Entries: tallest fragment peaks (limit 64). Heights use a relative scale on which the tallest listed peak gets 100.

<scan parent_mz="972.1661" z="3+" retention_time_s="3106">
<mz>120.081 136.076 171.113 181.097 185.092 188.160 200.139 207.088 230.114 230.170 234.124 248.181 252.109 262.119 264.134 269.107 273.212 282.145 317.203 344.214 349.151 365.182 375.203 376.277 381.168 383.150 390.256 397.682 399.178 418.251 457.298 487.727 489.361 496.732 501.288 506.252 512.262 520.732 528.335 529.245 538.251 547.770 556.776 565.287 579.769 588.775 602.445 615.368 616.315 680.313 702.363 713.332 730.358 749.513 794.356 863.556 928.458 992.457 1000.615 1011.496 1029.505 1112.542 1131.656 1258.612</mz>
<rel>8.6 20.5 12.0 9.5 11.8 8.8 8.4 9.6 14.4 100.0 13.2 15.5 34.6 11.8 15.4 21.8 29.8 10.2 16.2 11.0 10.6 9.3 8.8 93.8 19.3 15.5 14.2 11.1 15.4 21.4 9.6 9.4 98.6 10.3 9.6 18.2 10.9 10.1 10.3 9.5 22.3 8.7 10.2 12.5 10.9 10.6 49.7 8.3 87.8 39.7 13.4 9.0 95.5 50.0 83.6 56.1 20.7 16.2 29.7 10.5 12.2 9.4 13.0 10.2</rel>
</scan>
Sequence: (+229.16)-STM(+15.99)DNPTTTQYANLMHNFILK(+229.16) (99%)
Chemical formula: C122[13C]8H206N30[15N]2O39S2; Error: -0.2 ppm; Protein match: Dynein light chain roadblock-type 1 (Dynlrb1, P62628); Location: 32-52; Observed mass: 2913.476 Da; Residues whose order the peaks leave open: P6-T7, T8-L14
Matched peaks:
376.277 y(1)+
489.361 y(2)+
602.445 y(3)+
749.513 y(4)+
863.556 y(5)+
1000.615 y(6)+
1131.656 y(7)+
317.203 b(1)+
418.251 b(2)+
565.287 b(3)+
680.313 b(4)+
794.356 b(5)+
992.457 b(7)+
501.288 b(3)-CH4SO+
616.315 b(4)-CH4SO+
730.358 b(5)-CH4SO+
928.458 b(7)-CH4SO+
1029.505 b(8)-CH4SO+
1258.612 b(10)-CH4SO+
390.256 a(2)+
230.114 int TQ
234.124 int NF-CO
252.109 int HN
262.119 int NF
269.107 int MH
349.151 int YAN
375.203 int NFI
383.150 int MHN
399.178 int HNF
512.262 int HNFI
120.081 imm F
136.076 imm Y
230.170 cleaved tag

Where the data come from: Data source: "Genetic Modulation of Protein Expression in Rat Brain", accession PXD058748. The biological source of the sample is Rattus norvegicus. Recorded for this sample: material: whole brain. Enzyme: trypsin. Instrument: Orbitrap Fusion (fragmentation by HCD).